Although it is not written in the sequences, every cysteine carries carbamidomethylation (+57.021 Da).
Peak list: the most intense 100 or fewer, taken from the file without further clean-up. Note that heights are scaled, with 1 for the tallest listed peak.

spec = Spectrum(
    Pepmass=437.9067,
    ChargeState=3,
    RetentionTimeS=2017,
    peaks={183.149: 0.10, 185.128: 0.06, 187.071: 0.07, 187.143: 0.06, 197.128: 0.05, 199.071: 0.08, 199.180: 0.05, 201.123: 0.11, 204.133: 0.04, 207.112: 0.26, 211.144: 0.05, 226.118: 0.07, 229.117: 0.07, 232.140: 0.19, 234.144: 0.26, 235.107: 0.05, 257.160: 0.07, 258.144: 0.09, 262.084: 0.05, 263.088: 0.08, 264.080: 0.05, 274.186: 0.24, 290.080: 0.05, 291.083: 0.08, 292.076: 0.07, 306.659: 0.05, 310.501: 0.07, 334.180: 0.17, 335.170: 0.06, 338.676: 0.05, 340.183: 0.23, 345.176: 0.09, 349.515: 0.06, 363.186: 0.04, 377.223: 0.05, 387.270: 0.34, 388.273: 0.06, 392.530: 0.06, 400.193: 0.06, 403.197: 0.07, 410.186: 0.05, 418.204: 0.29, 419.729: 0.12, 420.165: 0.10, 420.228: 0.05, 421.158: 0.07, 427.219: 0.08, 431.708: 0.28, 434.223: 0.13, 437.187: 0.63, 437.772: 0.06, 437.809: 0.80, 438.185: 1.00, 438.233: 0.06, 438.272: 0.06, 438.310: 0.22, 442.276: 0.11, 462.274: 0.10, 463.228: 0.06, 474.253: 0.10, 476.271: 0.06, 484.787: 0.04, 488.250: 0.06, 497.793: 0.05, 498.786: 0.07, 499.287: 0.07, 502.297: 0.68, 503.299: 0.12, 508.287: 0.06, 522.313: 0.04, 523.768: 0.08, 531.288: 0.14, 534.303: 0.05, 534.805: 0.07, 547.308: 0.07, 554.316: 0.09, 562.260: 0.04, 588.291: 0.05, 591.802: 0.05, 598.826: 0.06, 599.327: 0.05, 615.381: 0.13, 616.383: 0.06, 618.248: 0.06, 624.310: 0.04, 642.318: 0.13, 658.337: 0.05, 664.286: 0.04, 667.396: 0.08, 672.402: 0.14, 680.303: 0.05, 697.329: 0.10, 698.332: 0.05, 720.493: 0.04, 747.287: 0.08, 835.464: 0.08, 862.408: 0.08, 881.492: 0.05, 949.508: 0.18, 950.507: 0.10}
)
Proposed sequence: AYKNYGLDLVR
Conf.: 0.99
Other candidates: none close
PTMs: none
Formula: C60H94N16O17
Mass error: -0.0 ppm
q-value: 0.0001
Organism: Chaetomium thermophilum
Precursor neutral mass: 1310.698 Da
Order taken from the database: A1-Y2, V10-R11
Peaks accounted for: 207.112 -> a2 | 235.107 -> b2 | 257.160 -> y2-NH3 | 274.186 -> y2 | 387.270 -> y3 | 388.273 -> y3 M+1 | 463.228 -> int KNYG | 502.297 -> y4 | 503.299 -> y4 M+1 | 615.381 -> y5 | 616.383 -> y5 M+1 | 672.402 -> y6 | 680.303 -> b6-NH3 | 697.329 -> b6 | 698.332 -> b6 M+1 | 835.464 -> y7 | 949.508 -> y8 | 950.507 -> y8 M+1

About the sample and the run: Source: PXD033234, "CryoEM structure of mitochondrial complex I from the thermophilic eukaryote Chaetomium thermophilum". The origin of the sample is Thermochaetoides thermophila. Sample details: material: purified mitochondrial complex I. The proteins had been digested by trypsin. Spectra were recorded on Orbitrap Fusion Lumos using HCD fragmentation.